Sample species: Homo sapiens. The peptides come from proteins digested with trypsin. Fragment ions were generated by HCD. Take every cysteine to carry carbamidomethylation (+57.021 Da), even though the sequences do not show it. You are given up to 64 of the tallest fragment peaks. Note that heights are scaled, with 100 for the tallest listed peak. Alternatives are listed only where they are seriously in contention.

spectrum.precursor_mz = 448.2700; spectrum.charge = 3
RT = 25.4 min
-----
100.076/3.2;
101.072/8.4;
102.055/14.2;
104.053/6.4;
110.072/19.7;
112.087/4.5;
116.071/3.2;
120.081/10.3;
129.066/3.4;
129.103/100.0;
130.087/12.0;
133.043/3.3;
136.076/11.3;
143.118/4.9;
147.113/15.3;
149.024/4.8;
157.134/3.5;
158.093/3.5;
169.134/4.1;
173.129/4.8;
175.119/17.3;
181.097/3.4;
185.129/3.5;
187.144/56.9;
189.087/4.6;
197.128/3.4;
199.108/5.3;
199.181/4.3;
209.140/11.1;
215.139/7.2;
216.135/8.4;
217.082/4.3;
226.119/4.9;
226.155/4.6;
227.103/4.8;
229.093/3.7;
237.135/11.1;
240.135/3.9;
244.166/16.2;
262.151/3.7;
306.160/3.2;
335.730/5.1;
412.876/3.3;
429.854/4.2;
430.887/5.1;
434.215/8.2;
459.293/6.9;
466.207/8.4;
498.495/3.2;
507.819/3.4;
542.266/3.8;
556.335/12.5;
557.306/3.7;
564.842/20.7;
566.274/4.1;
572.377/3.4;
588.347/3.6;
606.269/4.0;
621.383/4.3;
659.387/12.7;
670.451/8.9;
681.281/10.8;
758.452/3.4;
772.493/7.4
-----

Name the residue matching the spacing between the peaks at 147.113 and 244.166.
It works out to 97.053, which fits proline (P) (residue mass 97.053).

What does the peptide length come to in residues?
Its length is 12 residues.

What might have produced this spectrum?
TLNNKLSLSKPK
Confidence in the match: fairly confident

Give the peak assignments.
[(147.113, "y1 +K"), (244.166, "y2 +P"), (459.293, "y4 +SK"), (572.377, "y5 +L"), (772.493, "y7 +LS"), (507.819, "y9(2+) +NK"), (564.842, "y10(2+) +N"), (621.383, "y11(2+) +L"), (215.139, "b2 +TL"), (129.103, "y1-H2O"), (130.087, "y1-NH3"), (226.155, "y2-H2O"), (197.128, "b2-H2O"), (187.144, "a2")]

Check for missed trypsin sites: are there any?
n = 1; after K5.